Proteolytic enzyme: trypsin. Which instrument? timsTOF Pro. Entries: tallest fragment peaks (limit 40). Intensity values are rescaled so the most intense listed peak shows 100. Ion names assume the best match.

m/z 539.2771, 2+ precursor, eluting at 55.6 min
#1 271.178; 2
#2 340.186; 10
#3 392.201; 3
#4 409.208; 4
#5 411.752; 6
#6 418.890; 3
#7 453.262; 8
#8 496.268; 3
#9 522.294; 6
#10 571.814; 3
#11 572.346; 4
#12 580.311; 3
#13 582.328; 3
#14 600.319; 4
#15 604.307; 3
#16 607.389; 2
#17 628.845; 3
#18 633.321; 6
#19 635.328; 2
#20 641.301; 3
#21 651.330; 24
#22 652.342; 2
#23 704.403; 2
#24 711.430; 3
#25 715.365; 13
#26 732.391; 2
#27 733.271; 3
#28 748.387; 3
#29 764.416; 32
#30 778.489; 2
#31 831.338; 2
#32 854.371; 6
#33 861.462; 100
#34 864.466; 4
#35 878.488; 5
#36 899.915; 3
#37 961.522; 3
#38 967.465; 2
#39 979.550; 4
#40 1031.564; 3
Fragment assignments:
y3 409.21
y4 522.29
y5 651.33
y6 764.42
y7 861.46
y5-H2O 633.32
internal-EPL 340.19
internal-PLELFD 715.37
Best candidate: SEPLELFDK
Assignment confidence: 99%
Monoisotopic mass: 1076.5390 Da
Explained intensity: 65%
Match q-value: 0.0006
Measured neutral mass: 1076.540 Da